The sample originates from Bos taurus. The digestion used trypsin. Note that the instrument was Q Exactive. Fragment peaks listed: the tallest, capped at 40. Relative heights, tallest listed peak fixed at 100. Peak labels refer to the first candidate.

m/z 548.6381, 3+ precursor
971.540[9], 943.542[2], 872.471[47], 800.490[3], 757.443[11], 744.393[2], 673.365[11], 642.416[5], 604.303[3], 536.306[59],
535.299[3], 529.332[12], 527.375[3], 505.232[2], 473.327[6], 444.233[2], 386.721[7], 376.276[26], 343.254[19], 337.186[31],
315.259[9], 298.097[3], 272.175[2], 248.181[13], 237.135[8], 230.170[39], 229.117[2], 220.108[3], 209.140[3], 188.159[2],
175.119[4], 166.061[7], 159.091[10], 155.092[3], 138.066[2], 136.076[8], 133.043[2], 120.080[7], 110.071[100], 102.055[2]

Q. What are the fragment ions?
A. 110.071: imm. H, 133.043: imm. C(cam), 159.091: imm. W, 209.140: int. VH-CO, 229.117: int. LD, 230.170: whole tag, 237.135: int. VH, 298.097: int. HC(+57.02), 315.259: a1, 337.186: y3++, 343.254: b1, 376.276: y1, 386.721: y4++, 444.233: y5++, 529.332: b2, 536.306: y2, 642.416: b3, 673.365: y3, 757.443: b4, 872.471: b5, 943.542: a6, 971.540: b6

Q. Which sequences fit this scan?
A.
1) (+229.16)-IWLDDVHC(+57.02)K(+229.16) [99%]

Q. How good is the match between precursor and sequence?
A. From the calculated m/z, 548.6375, an error of +1.1 ppm follows.